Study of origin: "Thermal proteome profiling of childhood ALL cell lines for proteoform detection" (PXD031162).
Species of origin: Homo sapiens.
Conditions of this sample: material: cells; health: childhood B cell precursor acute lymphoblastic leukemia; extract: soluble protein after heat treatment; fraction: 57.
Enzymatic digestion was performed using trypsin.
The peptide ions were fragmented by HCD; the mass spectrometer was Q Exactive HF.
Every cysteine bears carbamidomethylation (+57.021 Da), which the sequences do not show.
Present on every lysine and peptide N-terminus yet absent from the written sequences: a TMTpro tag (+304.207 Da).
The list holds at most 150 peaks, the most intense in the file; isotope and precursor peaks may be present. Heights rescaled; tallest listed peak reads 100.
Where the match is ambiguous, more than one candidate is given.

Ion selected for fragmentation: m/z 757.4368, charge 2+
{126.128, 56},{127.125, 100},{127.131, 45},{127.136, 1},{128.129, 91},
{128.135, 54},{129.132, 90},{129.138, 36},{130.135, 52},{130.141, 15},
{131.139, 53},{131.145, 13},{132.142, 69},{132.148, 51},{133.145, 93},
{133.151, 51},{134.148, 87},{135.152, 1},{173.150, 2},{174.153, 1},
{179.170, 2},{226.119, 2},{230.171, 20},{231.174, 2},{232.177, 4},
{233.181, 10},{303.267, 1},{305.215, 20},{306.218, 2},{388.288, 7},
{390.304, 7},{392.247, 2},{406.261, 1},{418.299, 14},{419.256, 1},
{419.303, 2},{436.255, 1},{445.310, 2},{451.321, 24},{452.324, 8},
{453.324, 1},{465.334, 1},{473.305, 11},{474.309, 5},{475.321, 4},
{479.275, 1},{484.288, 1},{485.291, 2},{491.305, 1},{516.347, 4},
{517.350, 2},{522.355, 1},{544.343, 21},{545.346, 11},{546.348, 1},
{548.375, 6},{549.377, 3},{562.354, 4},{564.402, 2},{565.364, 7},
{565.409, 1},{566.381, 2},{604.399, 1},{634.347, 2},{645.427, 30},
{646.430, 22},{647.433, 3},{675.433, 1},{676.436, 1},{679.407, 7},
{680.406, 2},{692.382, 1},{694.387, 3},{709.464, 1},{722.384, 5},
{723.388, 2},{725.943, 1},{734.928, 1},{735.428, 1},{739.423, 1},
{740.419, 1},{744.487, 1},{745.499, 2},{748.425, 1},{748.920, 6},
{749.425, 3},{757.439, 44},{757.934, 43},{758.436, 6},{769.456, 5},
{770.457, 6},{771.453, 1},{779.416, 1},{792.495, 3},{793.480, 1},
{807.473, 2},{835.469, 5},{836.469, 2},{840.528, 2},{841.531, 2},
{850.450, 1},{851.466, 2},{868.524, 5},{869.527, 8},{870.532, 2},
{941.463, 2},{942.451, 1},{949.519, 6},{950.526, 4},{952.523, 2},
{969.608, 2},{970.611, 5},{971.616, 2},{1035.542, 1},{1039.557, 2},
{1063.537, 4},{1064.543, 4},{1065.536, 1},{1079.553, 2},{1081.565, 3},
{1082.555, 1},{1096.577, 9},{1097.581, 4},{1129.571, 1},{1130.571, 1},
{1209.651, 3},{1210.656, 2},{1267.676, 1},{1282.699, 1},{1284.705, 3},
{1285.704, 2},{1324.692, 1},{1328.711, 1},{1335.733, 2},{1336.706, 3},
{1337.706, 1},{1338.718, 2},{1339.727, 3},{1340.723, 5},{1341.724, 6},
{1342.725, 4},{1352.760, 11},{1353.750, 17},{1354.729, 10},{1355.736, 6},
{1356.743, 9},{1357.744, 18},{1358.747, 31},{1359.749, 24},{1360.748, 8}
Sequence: LGSCLNNK
Confidence in the match: high
Lower-ranked matches: -
Formula: C52[13C]14H114N14[15N]4O19S; Mass error: +0.7 ppm; Precursor neutral mass: 1512.859 Da
Peak identities: 127.125 is reporter ion, 133.145 is reporter ion, 128.129 is reporter ion, 129.132 is reporter ion, 134.148 is reporter ion, 132.142 is reporter ion, 126.128 is reporter ion, 128.135 is reporter ion, 131.139 is reporter ion, 130.135 is reporter ion, 133.151 is reporter ion, 132.148 is reporter ion, 127.131 is reporter ion, 757.439 is parent++, 757.934 is parent++ isotope, 129.138 is reporter ion, 451.321 is y(1), 544.343 is b(3)-H2O, 305.215 is intact tag, 130.141 is reporter ion, 418.299 is b(1), 131.145 is reporter ion, 545.346 is b(3)-H2O isotope, 1096.577 is y(7), 452.324 is y(1) isotope, 679.407 is y(3), 565.364 is y(2), 390.304 is a(1), 949.519 is b(6), 748.920 is parent-NH3++, 758.436 is parent++ 2nd isotope, 835.469 is b(5), 722.384 is b(4), 475.321 is b(2), 562.354 is b(3), 1097.581 is y(7) isotope, 950.526 is b(6) isotope, 792.495 is y(4), 749.425 is parent-NH3++ isotope, 694.387 is a(4), 952.523 is y(5), 807.473 is a(5), 419.303 is b(1) isotope, 306.218 is intact tag isotope, 1039.557 is y(6), 680.406 is y(3) isotope, 1079.553 is y(7)-NH3, 836.469 is b(5) isotope, 723.388 is b(4) isotope, 546.348 is b(3)-H2O 2nd isotope, 453.324 is y(1) 2nd isotope, 127.136 is reporter ion, 135.152 is reporter ion